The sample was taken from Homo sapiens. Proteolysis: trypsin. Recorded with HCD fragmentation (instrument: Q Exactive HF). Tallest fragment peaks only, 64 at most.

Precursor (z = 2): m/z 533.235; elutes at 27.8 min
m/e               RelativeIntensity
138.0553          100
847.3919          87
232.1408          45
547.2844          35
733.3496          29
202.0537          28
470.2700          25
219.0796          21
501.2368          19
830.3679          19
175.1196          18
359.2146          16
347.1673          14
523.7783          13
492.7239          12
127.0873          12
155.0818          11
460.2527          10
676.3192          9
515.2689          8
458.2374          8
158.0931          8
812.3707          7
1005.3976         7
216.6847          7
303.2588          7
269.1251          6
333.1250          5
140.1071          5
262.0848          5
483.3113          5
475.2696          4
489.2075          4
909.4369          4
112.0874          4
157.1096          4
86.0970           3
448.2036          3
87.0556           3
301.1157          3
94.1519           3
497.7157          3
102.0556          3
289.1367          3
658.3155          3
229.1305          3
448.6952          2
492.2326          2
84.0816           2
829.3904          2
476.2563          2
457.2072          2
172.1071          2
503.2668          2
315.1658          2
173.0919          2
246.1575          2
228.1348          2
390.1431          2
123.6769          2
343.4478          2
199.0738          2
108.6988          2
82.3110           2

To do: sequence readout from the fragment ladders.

From precursor m/z 533.235 and charge 2+, the neutral mass comes to 1064.455 Da.

y series, C-terminal end first, starting from the mass of water plus a proton (19.018):
y1 175.1196: +156.1018 = R
y2 232.1408: +57.0212 = G
y3 347.1673: +115.0265 = D
y4 460.2527: +113.0854 = L/I
y5 547.2844: +87.0317 = S
y6 676.3192: +129.0348 = E
y7 733.3496: +57.0304 = G
y8 847.3919: +114.0423 = N
Last y ion to whole peptide (MH+): 218.07 = possibly A + M(+15.99), or M + S

Start at 1.007 (a proton) and follow the b series from the N-terminus:
b2 219.0796: +218.0723 = possibly A + M(+15.99), or M + S
b3 333.1250: +114.0454 = N
b4 390.1431: +57.0181 = G

From these steps alone: [218.0723 Da]NGESLDGR. Any L could be I.

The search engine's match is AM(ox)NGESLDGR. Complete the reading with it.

AM(ox) accounts for the 218.0723 gap (calc. 218.073).
Peptide mass: 1064.456 Da (calculated).

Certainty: very strong, 99%
Ion assignments:
* 86.0970 = Imm-L/I
* 87.0556 = Imm-N
* 102.0556 = Imm-E
* 112.0874 = Imm-R-NH3
* 155.0818 = b2-CH4SO
* 157.1096 = y1-H2O
* 158.0931 = y1-NH3
* 175.1196 = y1
* 219.0796 = b2
* 232.1408 = y2
* 262.0848 = internal M(ox)N
* 269.1251 = b3-CH4SO
* 301.1157 = internal NGE
* 333.1250 = b3
* 347.1673 = y3
* 390.1431 = b4
* 460.2527 = y4
* 489.2075 = y9-NH3++
* 497.7157 = y9++
* 501.2368 = parent-CH4SO++
* 547.2844 = y5
* 658.3155 = y6-H2O
* 676.3192 = y6
* 733.3496 = y7
* 829.3904 = y8-H2O
* 830.3679 = y8-NH3
* 847.3919 = y8